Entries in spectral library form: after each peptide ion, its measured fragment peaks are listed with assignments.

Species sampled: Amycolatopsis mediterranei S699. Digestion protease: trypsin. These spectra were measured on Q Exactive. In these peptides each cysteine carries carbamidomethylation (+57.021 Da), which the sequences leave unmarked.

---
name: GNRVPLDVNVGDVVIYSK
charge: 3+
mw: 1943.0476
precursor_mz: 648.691
ms2:
- [136.075, 6, "imm Y"]
- [147.113, 7, "y1"]
- [175.119, 7]
- [178.053, 9]
- [183.149, 8, "int. PL-CO"]
- [185.164, 5, "int. VI-CO"]
- [186.124, 23, "int. VN-CO"]
- [187.107, 15, "int. DV-CO"]
- [199.180, 22]
- [207.927, 21]
- [211.144, 6, "int. PL"]
- [213.158, 5, "int. VI"]
- [214.118, 22, "int. VN"]
- [215.102, 4, "int. DV"]
- [227.174, 8]
- [234.144, 32, "y2"]
- [242.150, 6]
- [262.649, 6, "b5++"]
- [272.123, 23, "int. VGD"]
- [319.193, 5, "b6++"]
- [326.170, 27, "int. PLD"]
- [328.172, 23, "b3"]
- [341.217, 4]
- [367.695, 4]
- [371.193, 30, "int. VGDV"]
- [376.705, 18, "b7++"]
- [397.205, 47, "y3"]
- [399.245, 5, "a4"]
- [403.728, 6]
- [412.240, 9]
- [425.231, 5]
- [426.238, 21, "b8++"]
- [427.241, 38, "b4"]
- [433.725, 5]
- [483.259, 8, "b9++"]
- [483.760, 17]
- [484.273, 17]
- [510.291, 37, "y4"]
- [527.251, 9]
- [533.294, 5]
- [539.274, 8]
- [609.361, 29, "y5"]
- [637.377, 20, "b6"]
- [638.372, 8]
- [701.323, 4]
- [708.423, 19, "y6"]
- [752.404, 100, "b7"]
- [814.406, 15]
- [823.453, 19, "y7"]
- [825.470, 5]
- [851.470, 28, "b8"]
- [859.910, 19]
- [880.478, 98, "y8"]
- [882.469, 16]
- [943.457, 8]
- [965.513, 66, "b9"]
- [979.538, 16, "y9"]
- [1071.498, 23]
- [1086.489, 5]
- [1093.587, 6, "y10"]
- [1094.579, 16]
Est. probability: 0.99

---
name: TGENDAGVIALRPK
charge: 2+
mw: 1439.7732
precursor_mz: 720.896
ms2:
- [102.055, 7, "imm E"]
- [129.102, 13, "y1-H2O"]
- [131.082, 5, "a2"]
- [147.112, 5, "y1"]
- [159.077, 33, "b2"]
- [178.053, 17]
- [185.165, 4]
- [187.072, 12, "int. GE"]
- [209.212, 16]
- [210.025, 12]
- [230.078, 5, "int. ND"]
- [244.165, 23, "y2"]
- [288.120, 23, "b3"]
- [301.113, 13, "int. GEN"]
- [341.110, 3]
- [341.226, 3]
- [358.136, 4, "int. NDAG"]
- [400.268, 24, "y3"]
- [402.160, 12, "b4"]
- [416.142, 3, "int. GEND"]
- [471.181, 4]
- [472.160, 5]
- [482.152, 6]
- [487.181, 4]
- [499.180, 6, "b5-H2O"]
- [500.164, 11, "b5-NH3"]
- [513.355, 24, "y4"]
- [517.188, 20, "b5"]
- [543.202, 4]
- [553.189, 5]
- [570.213, 5, "b6-H2O"]
- [571.205, 5, "b6-NH3"]
- [577.342, 4, "y11++"]
- [584.387, 71, "y5"]
- [610.405, 5]
- [627.236, 6, "b7-H2O"]
- [628.223, 6, "b7-NH3"]
- [645.246, 5, "b7"]
- [697.471, 98, "y6"]
- [709.287, 4]
- [712.379, 19, "prec-NH3++"]
- [716.319, 5]
- [725.464, 4]
- [726.296, 4, "b8-H2O"]
- [727.289, 7, "b8-NH3"]
- [796.544, 23, "y7"]
- [797.536, 4]
- [853.562, 100, "y8"]
- [924.598, 60, "y9"]
- [1039.629, 26, "y10"]
- [1040.619, 14]
- [1153.663, 24, "y11"]
- [1197.612, 18, "b12"]
- [1488.765, 4]
Est. probability: 0.99